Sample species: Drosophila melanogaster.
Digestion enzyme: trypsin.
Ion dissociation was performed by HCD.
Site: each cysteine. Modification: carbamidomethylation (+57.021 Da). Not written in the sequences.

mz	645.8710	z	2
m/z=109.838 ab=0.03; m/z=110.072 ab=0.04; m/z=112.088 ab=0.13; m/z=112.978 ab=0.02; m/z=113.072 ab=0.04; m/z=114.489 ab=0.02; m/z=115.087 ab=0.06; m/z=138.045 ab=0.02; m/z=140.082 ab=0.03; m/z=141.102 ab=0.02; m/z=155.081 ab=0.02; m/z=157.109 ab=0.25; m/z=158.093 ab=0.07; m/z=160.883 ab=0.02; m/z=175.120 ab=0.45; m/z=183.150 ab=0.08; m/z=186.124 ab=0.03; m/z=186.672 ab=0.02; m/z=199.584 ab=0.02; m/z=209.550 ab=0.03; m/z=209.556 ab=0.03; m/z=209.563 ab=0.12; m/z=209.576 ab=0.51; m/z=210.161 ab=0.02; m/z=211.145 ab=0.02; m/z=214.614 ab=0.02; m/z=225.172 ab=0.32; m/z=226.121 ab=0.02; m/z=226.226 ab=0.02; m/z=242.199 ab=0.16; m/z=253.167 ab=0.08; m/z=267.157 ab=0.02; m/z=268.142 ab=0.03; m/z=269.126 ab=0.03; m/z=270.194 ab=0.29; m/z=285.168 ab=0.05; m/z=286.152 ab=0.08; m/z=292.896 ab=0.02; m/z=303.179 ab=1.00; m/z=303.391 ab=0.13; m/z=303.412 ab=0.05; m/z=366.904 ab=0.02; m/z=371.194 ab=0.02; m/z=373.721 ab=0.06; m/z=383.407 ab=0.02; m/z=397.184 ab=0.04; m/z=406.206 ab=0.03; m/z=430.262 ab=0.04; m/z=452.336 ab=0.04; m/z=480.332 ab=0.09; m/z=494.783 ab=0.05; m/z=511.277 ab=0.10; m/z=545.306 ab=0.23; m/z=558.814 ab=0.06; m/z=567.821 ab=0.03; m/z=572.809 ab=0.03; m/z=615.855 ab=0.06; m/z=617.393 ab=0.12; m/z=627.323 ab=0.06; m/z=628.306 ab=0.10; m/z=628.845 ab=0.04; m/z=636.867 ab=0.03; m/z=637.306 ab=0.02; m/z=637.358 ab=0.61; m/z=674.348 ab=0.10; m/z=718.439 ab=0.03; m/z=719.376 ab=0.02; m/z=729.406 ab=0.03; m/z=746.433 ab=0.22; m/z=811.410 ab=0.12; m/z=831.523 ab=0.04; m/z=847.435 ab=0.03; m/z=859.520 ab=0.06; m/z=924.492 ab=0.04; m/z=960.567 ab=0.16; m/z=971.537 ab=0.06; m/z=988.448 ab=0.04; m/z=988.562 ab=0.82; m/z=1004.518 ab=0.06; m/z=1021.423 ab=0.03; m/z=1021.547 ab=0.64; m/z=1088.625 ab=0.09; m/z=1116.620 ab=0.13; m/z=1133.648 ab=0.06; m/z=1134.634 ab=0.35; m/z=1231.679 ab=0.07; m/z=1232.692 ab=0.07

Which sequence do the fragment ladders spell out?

The uncharged mass of the precursor at m/z 645.8710 (2+) is 1289.727 Da.

Take water plus a proton (19.018) as the start and read the y series from the C-terminus:
y1 175.120: +156.102 = R
y2 303.179: +128.059 = Q
y4 545.306: +242.127 = a gap consistent with E + L/I, or K + N
y5 674.348: +129.042 = E
y6 811.410: +137.062 = H
y7 924.492: +113.082 = L/I
y8 1021.547: +97.055 = P
y9 1134.634: +113.087 = L/I
End of the y ladder to MH+: 156.10 = R

b ladder as read from the N-terminus, with a proton (1.007) as the base:
b2 270.194: +269.187 = a gap consistent with L/I + R
b4 480.332: +210.138 = a gap consistent with L/I + P
b5 617.393: +137.061 = H
b6 746.433: +129.040 = E
b7 859.520: +113.087 = L/I
b8 988.562: +129.042 = E
b9 1116.620: +128.058 = Q
Last b ion to MH+ minus water: 156.10 = R

The matching peptide is RIPLHELEQR; 1289.720 Da is its calculated mass. The masses do not tell L from I, so that choice is not read from the ladders.

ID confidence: 99%
Annotation: Imm-H 110.072; Imm-R-NH3 112.088; y1-H2O 157.109; y1-NH3 158.093; y1 175.120; IP-CO internal 183.150; IP internal 211.145; a2 242.199; b2-NH3 253.167; b2 270.194; y2-H2O 285.168; y2-NH3 286.152; y2 303.179; LEQ internal 371.194; b6 2+ 373.721; y6 2+ 406.206; b7 2+ 430.262; a4 452.336; b4 480.332; b8 2+ 494.783; y8 2+ 511.277; y4 545.306; b9 2+ 558.814; y9 2+ 567.821; b5 617.393; precursor-H2O 2+ 636.867; precursor-NH3 2+ 637.358; y5 674.348; a6 718.439; PLHELE internal 719.376; b6-NH3 729.406; b6 746.433; y6 811.410; a7 831.523; b7 859.520; y7 924.492; a8 960.567; b8-NH3 971.537; b8 988.562; y8-NH3 1004.518; y8 1021.547; a9 1088.625; b9 1116.620; y9 1134.634